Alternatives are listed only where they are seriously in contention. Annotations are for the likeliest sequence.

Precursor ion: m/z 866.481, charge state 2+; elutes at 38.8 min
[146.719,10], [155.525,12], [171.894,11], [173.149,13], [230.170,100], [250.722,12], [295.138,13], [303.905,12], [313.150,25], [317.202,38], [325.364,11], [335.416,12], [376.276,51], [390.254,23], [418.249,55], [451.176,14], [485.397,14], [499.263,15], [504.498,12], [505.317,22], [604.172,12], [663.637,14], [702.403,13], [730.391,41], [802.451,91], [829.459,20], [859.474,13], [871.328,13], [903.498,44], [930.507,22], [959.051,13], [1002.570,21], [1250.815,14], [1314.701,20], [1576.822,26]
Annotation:
  376.276 y1+ +K(+229.16)
  505.317 y2+ +E
  802.451 y5+ +PAE
  903.498 y6+ +T
  1002.570 y7+ +V
  1314.701 y10+ +PSQ
  317.202 b1+ +(+229.16)-S
  418.249 b2+ +T
  730.391 b5+ +PSQ
  829.459 b6+ +V
  930.507 b7+ +T
  390.254 a2+
  295.138 internal PSQ-H2O
  313.150 internal PSQ
  230.170 intact tag
Candidate sequences:
#1 (+229.16)-STPSQVTPAEEK(+229.16) | firm, 99%
Modified residues: a TMT 6/10/11-plex tag on the N-terminus and a TMT 6/10/11-plex tag on K12; Formula: C69[13C]8H128N16[15N]2O26; Calculated monoisotopic mass: 1730.9456 Da; Explained intensity: 69%; From protein: Microtubule associated protein 1A (MAP1A, G1SNP7); Measured neutral mass: 1730.947 Da

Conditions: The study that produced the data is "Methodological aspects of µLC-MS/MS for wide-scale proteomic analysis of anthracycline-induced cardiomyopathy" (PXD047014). Sample from Oryctolagus cuniculus. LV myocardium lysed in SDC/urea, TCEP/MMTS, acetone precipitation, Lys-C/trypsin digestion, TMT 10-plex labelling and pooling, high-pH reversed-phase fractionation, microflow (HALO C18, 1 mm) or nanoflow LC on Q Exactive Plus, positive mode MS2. Sample details: strain: New Zealand White; material: left ventricular myocardium; tmt channels: daunorubicin-treated and saline control, 3 animals each. Proteolysis was carried out with trypsin. Frag. method: HCD.